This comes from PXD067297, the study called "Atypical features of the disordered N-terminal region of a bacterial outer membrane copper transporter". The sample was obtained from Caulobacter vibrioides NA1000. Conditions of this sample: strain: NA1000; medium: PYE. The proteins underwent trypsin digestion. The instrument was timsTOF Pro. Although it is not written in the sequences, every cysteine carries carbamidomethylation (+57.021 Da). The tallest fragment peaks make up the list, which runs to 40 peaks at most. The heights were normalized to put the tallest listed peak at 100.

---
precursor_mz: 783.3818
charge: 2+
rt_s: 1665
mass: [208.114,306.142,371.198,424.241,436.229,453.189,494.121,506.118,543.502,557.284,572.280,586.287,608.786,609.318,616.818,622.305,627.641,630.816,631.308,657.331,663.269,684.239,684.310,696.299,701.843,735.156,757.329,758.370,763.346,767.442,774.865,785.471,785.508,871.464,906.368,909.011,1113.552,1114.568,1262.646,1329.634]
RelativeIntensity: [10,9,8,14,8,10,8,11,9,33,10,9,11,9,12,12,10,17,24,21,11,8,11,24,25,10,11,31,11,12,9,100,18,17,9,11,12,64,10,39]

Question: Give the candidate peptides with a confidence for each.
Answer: DRVSQATLNQFSAE, probability 99%

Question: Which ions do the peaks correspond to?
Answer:
m/z 453.189: y4
m/z 371.198: b3
m/z 586.287: b5
m/z 657.331: b6
m/z 758.370: b7
m/z 871.464: b8
m/z 436.229: b8++
m/z 1113.552: b10
m/z 557.284: b10++
m/z 630.816: b11++
m/z 622.305: b11-NH3++
m/z 1329.634: b12-H2O
m/z 774.865: parent-NH3++
m/z 306.142: FSA internal

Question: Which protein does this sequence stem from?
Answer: TonB-dependent receptor (CCNA_00210, A0A0H3C4Q2), residues 457 to 470.

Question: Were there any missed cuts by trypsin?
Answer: 1, C-terminal to R2.

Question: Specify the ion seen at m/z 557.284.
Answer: mz=557.284; ion=b10++; description=the first 10 residues (DRVSQATLNQ), charge 2+